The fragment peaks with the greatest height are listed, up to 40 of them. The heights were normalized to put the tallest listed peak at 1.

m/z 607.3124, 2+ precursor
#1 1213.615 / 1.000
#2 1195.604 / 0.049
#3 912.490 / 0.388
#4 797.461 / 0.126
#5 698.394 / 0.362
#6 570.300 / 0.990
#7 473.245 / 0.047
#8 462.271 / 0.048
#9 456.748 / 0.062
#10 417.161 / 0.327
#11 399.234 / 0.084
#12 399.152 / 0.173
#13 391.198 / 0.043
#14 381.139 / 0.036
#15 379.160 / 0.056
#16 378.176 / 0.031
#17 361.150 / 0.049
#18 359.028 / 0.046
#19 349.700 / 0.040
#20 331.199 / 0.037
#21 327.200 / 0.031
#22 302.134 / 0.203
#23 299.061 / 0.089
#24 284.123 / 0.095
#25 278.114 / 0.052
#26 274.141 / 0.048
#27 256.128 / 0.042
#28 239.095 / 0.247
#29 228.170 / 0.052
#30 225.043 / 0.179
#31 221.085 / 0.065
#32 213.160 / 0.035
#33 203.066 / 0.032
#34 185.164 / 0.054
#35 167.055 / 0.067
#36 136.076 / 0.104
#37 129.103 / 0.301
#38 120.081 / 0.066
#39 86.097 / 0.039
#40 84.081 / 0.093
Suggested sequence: [Formyl]-SSVDVKPGSGPR
Match confidence: 0.35
Close rivals: S[Formyl]SVDVKPGSGPR, 0.25; SS[Formyl]VDVKPGSGPR, 0.25
Source protein: 6-phosphogluconolactonase (SAMN05444388_105195, A0A1M5P155)
Species: Flavobacterium johnsoniae
Fragment ions (best match):
#1 1213.615 / 1.000 [p]
#2 1195.604 / 0.049 [?]
#3 912.490 / 0.388 [y9]
#4 797.461 / 0.126 [y8]
#5 698.394 / 0.362 [y7]
#6 570.300 / 0.990 [y6]
#7 473.245 / 0.047 [y5]
#8 462.271 / 0.048 [?]
#9 456.748 / 0.062 [y9^2]
#10 417.161 / 0.327 [b4]
#11 399.234 / 0.084 [y8^2]
#12 399.152 / 0.173 [b4-H2O]
#13 391.198 / 0.043 [?]
#14 381.139 / 0.036 [?]
#15 379.160 / 0.056 [?]
#16 378.176 / 0.031 [?]
#17 361.150 / 0.049 [?]
#18 359.028 / 0.046 [?]
#19 349.700 / 0.040 [y7^2]
#20 331.199 / 0.037 [?]
#21 327.200 / 0.031 [?]
#22 302.134 / 0.203 [b3]
#23 299.061 / 0.089 [?]
#24 284.123 / 0.095 [b3-H2O]
#25 278.114 / 0.052 [?]
#26 274.141 / 0.048 [a3]
#27 256.128 / 0.042 [?]
#28 239.095 / 0.247 [?]
#29 228.170 / 0.052 [VK internal]
#30 225.043 / 0.179 [?]
#31 221.085 / 0.065 [?]
#32 213.160 / 0.035 [?]
#33 203.066 / 0.032 [b2]
#34 185.164 / 0.054 [?]
#35 167.055 / 0.067 [?]
#36 136.076 / 0.104 [?]
#37 129.103 / 0.301 [?]
#38 120.081 / 0.066 [?]
#39 86.097 / 0.039 [?]
#40 84.081 / 0.093 [imm(K-NH3)]

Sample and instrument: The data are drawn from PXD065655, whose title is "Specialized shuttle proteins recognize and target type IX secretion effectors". Sample origin: Flavobacterium johnsoniae. Digestion was done with trypsin. Acquisition instrument: Q Exactive Plus. Fragment peaks have been charge-reduced to 1+ wherever their charge could be determined.